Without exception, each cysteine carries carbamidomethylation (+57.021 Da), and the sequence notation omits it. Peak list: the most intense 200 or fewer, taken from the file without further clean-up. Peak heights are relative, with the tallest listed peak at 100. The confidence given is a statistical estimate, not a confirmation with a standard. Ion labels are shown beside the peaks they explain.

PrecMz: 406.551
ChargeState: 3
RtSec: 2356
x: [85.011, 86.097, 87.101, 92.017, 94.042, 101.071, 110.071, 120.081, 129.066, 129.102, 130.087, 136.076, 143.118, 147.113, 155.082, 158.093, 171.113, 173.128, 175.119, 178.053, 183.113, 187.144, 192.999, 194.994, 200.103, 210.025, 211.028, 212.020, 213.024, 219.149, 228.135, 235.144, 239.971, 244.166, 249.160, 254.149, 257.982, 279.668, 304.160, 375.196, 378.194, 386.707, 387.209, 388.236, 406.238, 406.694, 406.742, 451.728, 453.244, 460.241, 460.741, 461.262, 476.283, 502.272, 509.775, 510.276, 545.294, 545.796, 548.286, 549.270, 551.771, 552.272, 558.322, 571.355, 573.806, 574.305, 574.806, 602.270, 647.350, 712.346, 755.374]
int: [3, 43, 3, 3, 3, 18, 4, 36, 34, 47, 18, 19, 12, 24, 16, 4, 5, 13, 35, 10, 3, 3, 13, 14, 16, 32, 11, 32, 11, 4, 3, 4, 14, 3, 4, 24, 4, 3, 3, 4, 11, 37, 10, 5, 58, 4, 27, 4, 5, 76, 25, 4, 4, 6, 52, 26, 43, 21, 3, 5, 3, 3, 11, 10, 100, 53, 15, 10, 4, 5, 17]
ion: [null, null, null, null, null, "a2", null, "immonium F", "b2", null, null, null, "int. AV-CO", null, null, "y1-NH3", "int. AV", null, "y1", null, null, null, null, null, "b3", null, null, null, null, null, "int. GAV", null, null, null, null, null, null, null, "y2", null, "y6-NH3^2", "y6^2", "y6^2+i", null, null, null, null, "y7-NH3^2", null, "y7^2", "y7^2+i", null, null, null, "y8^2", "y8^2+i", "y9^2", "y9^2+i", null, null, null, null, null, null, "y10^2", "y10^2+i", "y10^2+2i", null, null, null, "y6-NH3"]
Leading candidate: AGAVFPQRSER
Probability correct: 0.99
Other candidates: none close
Modified residues: none | Elemental formula: C52H84N18O16 | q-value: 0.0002 | Neutral mass: 1216.631 Da | Order taken from the database: P6-S9

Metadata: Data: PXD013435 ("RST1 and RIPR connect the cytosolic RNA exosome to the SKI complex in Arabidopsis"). The origin of the sample is Arabidopsis thaliana. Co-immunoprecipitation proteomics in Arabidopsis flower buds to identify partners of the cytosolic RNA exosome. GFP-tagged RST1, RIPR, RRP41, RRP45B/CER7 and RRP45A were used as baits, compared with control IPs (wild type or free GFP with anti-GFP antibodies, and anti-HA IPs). Digestion protease: trypsin. Source instrument: Q Exactive.